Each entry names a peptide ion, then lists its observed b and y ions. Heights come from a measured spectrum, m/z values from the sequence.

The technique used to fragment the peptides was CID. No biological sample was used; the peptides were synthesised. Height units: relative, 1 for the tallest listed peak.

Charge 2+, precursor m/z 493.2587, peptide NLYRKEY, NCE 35
182.081 / 0.16 y1
228.134 / 0.17 b2
311.124 / 0.03 y2
379.695 / 0.17 y5 2+
391.198 / 0.05 b3
402.722 / 0.92 b6 2+
436.237 / 0.43 y6 2+
439.219 / 0.08 y3
547.299 / 0.08 b4
595.320 / 0.21 y4
675.394 / 0.34 b5
758.383 / 1.00 y5
804.436 / 0.13 b6
871.467 / 0.03 y6

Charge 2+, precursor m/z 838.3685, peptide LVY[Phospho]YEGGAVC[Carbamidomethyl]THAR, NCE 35
246.156 / 0.03 y2
383.215 / 0.10 y3
456.189 / 0.40 b3
464.725 / 0.03 y9 2+
484.263 / 0.15 y4
529.246 / 0.05 y10 2+
610.777 / 0.03 y11 2+
619.253 / 0.14 b4
644.293 / 0.75 y5
715.794 / 0.03 b12 2+
732.292 / 1.00 y12 2+
743.362 / 0.49 y6
748.295 / 0.24 b5
751.313 / 0.03 b13 2+
781.827 / 0.20 y13 2+
805.317 / 0.09 b6
814.399 / 0.22 y7
862.338 / 0.05 b7
871.420 / 0.26 y8
928.442 / 0.85 y9
933.375 / 0.24 b8
1032.444 / 0.25 b9
1057.484 / 0.39 y10
1192.474 / 0.06 b10
1220.548 / 0.41 y11
1293.522 / 0.02 b11
1430.581 / 0.07 b12
1463.577 / 0.10 y12
1501.618 / 0.13 b13

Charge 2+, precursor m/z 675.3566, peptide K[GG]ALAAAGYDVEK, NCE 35
276.155 / 0.03 y2
314.182 / 0.27 b2
375.224 / 0.11 y3
391.190 / 0.01 y7 2+
427.266 / 0.70 b3
488.248 / 0.02 b9 2+
490.251 / 0.13 y4
498.303 / 0.52 b4
518.769 / 0.05 y10 2+
537.783 / 0.04 b10 2+
569.341 / 0.40 b5
602.304 / 0.26 b11 2+
640.378 / 0.38 b6
653.314 / 0.30 y5
697.399 / 0.06 b7
710.336 / 0.41 y6
781.373 / 0.58 y7
852.410 / 0.73 y8
860.462 / 0.10 b8
923.447 / 1.00 y9
975.489 / 0.10 b9
1036.531 / 0.97 y10
1074.558 / 0.09 b10
1107.568 / 0.10 y11
1203.600 / 0.29 b11

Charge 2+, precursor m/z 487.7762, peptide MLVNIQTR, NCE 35
175.119 / 0.02 y1
245.132 / 0.39 b2
276.167 / 0.10 y2
344.200 / 0.16 b3
365.714 / 0.10 y6 2+
404.225 / 0.32 y3
422.256 / 0.07 y7 2+
458.243 / 0.07 b4
517.309 / 0.14 y4
571.327 / 0.11 b5
631.352 / 0.55 y5
699.386 / 0.04 b6
730.421 / 1.00 y6
800.433 / 0.02 b7
843.505 / 0.10 y7

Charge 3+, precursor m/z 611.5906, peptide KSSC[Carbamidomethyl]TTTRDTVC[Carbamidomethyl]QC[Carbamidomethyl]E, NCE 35
308.091 / 0.15 y2
436.150 / 0.06 y3
461.724 / 0.05 b8 2+
519.238 / 0.03 b9 2+
534.216 / 0.01 y8 2+
564.245 / 0.02 b5
569.761 / 0.08 b10 2+
584.740 / 0.02 y9 2+
596.180 / 0.26 y4
619.296 / 0.21 b11 2+
695.249 / 0.02 y5
699.311 / 0.52 b12 2+
763.340 / 1.00 b13 2+
765.803 / 0.02 y12 2+
766.340 / 0.01 b7
843.356 / 0.77 b14 2+
852.835 / 0.03 y14 2+
911.323 / 0.01 y7

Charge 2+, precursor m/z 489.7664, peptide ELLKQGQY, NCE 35
182.081 / 0.57 y1
242.660 / 0.15 b4 2+
243.134 / 0.20 b2
310.140 / 0.24 y2
335.200 / 0.03 b6 2+
356.218 / 0.11 b3
367.161 / 0.17 y3
368.703 / 0.31 y6 2+
399.229 / 0.11 b7 2+
425.245 / 0.04 y7 2+
495.220 / 0.50 y4
612.372 / 0.02 b5
623.315 / 1.00 y5
669.393 / 0.04 b6
736.399 / 0.40 y6
797.452 / 0.24 b7